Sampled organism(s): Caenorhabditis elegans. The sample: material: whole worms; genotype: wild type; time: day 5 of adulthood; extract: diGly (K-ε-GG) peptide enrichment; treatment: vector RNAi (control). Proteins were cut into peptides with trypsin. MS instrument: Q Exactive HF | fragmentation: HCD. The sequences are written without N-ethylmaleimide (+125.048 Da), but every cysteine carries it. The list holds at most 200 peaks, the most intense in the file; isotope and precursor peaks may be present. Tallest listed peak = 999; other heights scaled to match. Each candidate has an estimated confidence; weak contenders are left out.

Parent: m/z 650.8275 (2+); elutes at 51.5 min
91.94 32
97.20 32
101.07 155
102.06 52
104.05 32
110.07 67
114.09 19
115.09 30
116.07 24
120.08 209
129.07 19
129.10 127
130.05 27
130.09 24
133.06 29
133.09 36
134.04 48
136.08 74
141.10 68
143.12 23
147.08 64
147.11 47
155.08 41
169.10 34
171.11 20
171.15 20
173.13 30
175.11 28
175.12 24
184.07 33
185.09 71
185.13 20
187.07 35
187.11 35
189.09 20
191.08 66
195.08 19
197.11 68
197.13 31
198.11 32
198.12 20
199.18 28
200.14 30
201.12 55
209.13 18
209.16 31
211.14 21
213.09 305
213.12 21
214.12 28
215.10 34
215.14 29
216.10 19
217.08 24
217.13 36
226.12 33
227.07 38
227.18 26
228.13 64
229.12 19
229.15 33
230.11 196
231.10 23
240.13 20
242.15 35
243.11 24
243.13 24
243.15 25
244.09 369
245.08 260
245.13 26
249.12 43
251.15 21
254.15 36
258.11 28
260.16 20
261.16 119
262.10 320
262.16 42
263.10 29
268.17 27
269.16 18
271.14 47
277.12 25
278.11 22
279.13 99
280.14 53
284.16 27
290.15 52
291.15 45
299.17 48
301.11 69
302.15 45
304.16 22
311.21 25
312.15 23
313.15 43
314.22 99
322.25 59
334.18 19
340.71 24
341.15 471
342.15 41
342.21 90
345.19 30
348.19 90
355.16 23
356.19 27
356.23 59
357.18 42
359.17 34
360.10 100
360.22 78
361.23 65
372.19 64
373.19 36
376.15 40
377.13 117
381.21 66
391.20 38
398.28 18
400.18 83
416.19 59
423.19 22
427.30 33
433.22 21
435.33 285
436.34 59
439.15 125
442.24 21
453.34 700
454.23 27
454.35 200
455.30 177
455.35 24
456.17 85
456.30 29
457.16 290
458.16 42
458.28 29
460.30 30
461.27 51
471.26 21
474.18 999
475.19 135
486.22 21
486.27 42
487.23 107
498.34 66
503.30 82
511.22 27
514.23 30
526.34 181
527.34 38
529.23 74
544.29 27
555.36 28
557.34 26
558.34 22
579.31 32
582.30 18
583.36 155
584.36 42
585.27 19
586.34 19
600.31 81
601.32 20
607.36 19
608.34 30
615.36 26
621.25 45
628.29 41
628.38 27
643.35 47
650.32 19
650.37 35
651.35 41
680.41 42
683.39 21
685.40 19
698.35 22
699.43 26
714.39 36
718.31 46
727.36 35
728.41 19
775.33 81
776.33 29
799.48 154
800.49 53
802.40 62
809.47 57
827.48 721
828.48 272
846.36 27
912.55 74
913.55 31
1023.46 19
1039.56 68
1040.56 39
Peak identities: 134.04 y1 +D, 262.10 y2 +Q, 377.13 y3 +D, 474.18 y4 +P, 621.25 y5 +F, 718.31 y6 +P, 775.33 y7 +G, 846.36 y8 +A, 342.21 b2 +K[+114.0429]V, 455.30 b3 +L, 526.34 b4 +A, 583.36 b5 +G, 680.41 b6 +P, 340.71 b6^2+, 827.48 b7 +F, 1039.56 b9 +PD, 244.09 y2-H2O, 245.08 y2-NH3, 360.10 y3-NH3, 456.17 y4-H2O, 457.16 y4-NH3, 809.47 b7-H2O, 314.22 a2, 427.30 a3, 498.34 a4, 555.36 a5, 799.48 a7, 129.07 AG internal, 155.08 GP internal, 185.09 PD-CO internal, 185.13 LA internal, 213.09 PD internal, 217.13 PF-CO internal, 226.12 AGP internal, 242.15 LAG internal, 245.13 PF internal, 302.15 GPF internal, 341.15 PDQ internal, 373.19 AGPF internal, 585.27 PFPDQ internal, 101.07 imm(Q), 120.08 imm(F), 263.10 y2 M+1, 342.15 PDQ internal M+1, 456.30 b3 M+1, 458.16 y4-NH3 M+1, 475.19 y4 M+1, 527.34 b4 M+1, 584.36 b5 M+1, 776.33 y7 M+1, 800.49 a7 M+1, 828.48 b7 M+1, 1040.56 b9 M+1
Ranked matches: {"K[+114.0429]VLAGPFPDQD": "90%"}
Mods: a diglycine remnant of ubiquitin on K1 | Precursor error: -4.2 ppm | Intensity explained: 50% | Bonds covered: 9 of 10 | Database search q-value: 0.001 | Source protein: Myosin, essential light chain (mlc-3, P53014) | Taxon: Caenorhabditis elegans